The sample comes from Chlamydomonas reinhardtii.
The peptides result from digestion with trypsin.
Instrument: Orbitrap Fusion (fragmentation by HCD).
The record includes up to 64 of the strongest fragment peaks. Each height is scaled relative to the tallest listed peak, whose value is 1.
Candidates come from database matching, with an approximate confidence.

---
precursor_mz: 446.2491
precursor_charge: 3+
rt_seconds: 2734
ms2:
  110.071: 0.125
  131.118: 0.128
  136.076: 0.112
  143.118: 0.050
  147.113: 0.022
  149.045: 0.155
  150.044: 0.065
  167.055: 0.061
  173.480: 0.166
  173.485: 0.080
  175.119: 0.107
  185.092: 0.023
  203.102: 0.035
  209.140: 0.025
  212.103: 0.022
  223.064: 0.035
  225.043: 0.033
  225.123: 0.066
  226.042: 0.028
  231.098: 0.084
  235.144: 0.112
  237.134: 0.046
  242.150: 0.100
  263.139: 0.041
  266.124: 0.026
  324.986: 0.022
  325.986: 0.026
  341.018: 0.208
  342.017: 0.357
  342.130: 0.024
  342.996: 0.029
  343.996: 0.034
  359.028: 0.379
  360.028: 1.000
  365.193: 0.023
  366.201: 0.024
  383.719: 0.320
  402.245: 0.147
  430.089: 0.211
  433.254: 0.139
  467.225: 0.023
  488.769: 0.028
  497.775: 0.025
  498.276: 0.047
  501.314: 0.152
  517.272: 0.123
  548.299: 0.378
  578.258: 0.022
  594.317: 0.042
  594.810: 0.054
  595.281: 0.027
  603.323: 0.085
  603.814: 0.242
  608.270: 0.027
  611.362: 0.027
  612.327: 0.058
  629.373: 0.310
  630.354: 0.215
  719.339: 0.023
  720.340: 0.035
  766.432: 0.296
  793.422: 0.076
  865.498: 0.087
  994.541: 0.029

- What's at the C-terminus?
  The residue is arginine (R).

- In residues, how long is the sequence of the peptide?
  The peptide has 11 residues.

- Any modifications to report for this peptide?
  No modifications to list.

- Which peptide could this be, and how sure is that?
  LQTEVHQVNIR
Confidence: firm, 99%

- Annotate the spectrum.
  imm(H) 110.071, y1 175.119, b2-NH3 225.123, b2 242.150, internal VHQ 365.193, y6++ 383.719, y3 402.245, y7++ 433.254, internal TEVH 467.225, y8-H2O++ 488.769, y8++ 497.775, y4 501.314, y9++ 548.299, y10-H2O++ 603.323, y10-NH3++ 603.814, y10++ 612.327, y5 629.373, y6 766.432, y7 865.498, y8 994.541

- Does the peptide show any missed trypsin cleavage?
  Count: 0.

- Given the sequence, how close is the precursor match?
  The deviation from the calculated m/z of 446.2492 is -0.3 ppm.

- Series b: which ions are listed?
  b2.

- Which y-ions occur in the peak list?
  y1, y3, y4, y5, y6, y7, y8, y9 and y10.